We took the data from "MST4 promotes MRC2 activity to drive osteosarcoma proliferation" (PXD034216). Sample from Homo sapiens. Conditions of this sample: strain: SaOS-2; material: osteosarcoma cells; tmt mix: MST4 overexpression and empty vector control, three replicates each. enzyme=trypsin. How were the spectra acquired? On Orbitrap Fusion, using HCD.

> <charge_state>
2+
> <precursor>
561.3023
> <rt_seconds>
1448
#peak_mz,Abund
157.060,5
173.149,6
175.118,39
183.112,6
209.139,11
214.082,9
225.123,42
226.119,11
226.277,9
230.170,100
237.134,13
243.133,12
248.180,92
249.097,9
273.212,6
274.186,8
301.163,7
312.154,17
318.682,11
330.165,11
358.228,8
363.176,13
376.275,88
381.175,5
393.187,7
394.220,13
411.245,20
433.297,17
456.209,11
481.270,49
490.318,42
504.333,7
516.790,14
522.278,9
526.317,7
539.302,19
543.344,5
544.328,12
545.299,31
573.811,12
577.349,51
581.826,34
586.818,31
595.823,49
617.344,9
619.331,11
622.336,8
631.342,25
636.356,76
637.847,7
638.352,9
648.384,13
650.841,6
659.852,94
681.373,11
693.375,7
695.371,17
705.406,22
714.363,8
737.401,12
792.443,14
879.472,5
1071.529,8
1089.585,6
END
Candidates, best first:
* [Acetyl]-SLSSGASGGK[TMT6plex]	0.99
PTMs: acetylation on the N-terminus and a TMT 6/10/11-plex tag on K10 | Formula: C43[13C]4H81N12[15N]O18 | Calculated monoisotopic mass: 1120.5927 Da | Share of listed intensity explained: 33% | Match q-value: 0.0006 | Order not fixed by the main ion series: S1-L2
Peak identities: y1 at 376.275, y2 at 433.297, y3 at 490.318, y4 at 577.349, y5 at 648.384, y6 at 705.406, y7 at 792.443, y8 at 879.472, b2 at 243.133, b3 at 330.165, b2-H2O at 225.123, b3-H2O at 312.154, b5-H2O at 456.209, cleaved tag at 230.170